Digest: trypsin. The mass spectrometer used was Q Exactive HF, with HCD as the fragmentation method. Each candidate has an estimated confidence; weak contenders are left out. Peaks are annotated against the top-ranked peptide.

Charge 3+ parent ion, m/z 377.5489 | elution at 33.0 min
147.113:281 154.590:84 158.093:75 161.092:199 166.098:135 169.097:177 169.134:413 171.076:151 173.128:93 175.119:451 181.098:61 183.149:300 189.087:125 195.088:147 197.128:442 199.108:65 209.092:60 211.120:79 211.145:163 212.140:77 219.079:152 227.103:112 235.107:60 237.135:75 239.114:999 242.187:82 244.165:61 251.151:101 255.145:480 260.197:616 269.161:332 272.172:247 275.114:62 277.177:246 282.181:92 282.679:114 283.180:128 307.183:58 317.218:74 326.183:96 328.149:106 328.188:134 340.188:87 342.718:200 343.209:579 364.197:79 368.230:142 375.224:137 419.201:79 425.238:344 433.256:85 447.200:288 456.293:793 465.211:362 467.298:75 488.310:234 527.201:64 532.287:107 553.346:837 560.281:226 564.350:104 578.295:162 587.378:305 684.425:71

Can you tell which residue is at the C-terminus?
R (arginine).

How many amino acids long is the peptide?
Its length is 10 residues.

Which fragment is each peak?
{"y1 +R": 175.119, "y2 +P": 272.172, "y3 +A": 343.209, "y4 +L": 456.293, "y5 +P": 553.346, "y5^2+": 277.177, "b2 +HT": 239.114, "b4 +PE": 465.211, "b5 +L": 578.295, "y1-NH3": 158.093, "y2-NH3": 255.145, "y3-NH3": 326.183, "b4-H2O": 447.200, "b5-H2O": 560.281, "a2": 211.120, "internal AP": 169.097, "internal TP-H2O": 181.098, "internal LP-CO": 183.149, "internal TP": 199.108, "internal PE-H2O": 209.092, "internal LP": 211.145, "internal PE": 227.103, "internal PLA": 282.181, "internal TPE": 328.149, "internal PEL": 340.188}

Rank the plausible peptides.
HTPELPLAPR (prob. 99%)

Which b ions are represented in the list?
b2, b4 and b5.